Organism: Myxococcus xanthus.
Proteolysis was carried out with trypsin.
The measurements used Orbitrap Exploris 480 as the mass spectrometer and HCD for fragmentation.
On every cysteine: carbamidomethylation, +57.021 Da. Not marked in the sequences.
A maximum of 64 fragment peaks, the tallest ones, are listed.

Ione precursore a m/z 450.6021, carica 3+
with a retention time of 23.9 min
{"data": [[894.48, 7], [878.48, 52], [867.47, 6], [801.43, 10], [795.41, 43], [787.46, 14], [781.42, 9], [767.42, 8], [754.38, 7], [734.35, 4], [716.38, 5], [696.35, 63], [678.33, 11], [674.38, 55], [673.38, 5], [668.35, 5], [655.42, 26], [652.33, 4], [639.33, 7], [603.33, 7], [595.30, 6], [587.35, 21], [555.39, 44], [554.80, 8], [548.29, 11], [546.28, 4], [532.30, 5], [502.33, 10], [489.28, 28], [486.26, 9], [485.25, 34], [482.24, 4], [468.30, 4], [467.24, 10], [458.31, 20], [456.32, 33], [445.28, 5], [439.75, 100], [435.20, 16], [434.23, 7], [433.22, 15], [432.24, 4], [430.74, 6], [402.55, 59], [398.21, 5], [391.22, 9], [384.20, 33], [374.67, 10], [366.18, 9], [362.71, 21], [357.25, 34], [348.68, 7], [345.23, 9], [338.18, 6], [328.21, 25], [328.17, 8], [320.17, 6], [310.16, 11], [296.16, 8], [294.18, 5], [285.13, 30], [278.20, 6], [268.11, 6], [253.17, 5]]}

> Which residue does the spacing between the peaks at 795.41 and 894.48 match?
Subtraction gives 99.07, which matches the residue mass of valine (V) (99.07).

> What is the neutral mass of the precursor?
Neutral mass = 3 × (m/z − 1.00728) = 1348.784 Da.

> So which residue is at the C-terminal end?
Lysine (K)

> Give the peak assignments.
- y(3), 357.25
- y(4), 456.32
- y(5), 555.39
- y(5)++, 278.20
- b(2), 285.13
- b(3), 384.20
- b(4), 485.25
- b(6), 639.33
- b(6)++, 320.17
- b(7), 696.35
- b(7)++, 348.68
- b(8), 795.41
- b(8)++, 398.21
- b(9), 894.48
- b(4)-H2O, 467.24
- b(7)-H2O, 678.33
- a(7), 668.35
- a(8), 767.42
- int. HVT, 338.18

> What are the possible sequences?
FHVTPGGVVVIPK
Posterior probability: 99%
Probable second peptide in the scan: FPMVPGHEIIGR (3+), giving y(3) 345.23, y(4) 458.31, y(5) 587.35, y(8) 878.48